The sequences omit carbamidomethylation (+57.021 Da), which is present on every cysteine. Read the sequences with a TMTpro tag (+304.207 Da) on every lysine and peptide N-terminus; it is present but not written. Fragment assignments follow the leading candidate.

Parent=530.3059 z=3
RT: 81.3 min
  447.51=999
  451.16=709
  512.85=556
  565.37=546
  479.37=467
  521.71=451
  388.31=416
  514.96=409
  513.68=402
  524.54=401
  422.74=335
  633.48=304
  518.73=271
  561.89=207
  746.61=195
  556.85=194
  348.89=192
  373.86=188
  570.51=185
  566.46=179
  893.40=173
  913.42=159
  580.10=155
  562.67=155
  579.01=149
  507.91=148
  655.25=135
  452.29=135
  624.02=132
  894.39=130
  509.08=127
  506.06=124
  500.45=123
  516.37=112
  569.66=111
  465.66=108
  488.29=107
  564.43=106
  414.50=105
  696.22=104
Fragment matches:
565.37	y2
696.22	y3
348.89	y3²⁺
422.74	y4²⁺
373.86	b5²⁺
893.40	b6
447.51	b6²⁺
512.85	b7²⁺
569.66	b8²⁺
451.16	y1 or y5²⁺
524.54	parent-H2O³⁺
566.46	y2 iso1
Top candidate: SPSIGFMNK (confidence 98%)
PTMs: only the fixed ones
Chemical formula: C59[13C]14H119N13[15N]4O19S
Precursor error: +1.2 ppm
Explained intensity: 44%
Backbone bonds with an ion: 4 of 8
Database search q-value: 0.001
Precursor neutral mass: 1587.896 Da
Order not shown by the fragments: S1-G5

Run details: Species sampled: Mus musculus. Sample conditions: material: liver; mixed channels: liver from 8 mouse strains (129S1/SvImJ, A/J, C57BL/6J, CAST/EiJ, NOD/ShiLtJ, NZO/HlLtJ, PWK/PhJ, WSB/EiJ). The digestion used trypsin. Tandem mass spectra were obtained on Orbitrap Eclipse by means of CID fragmentation. The fragment scans are low resolution (about ±0.5 m/z).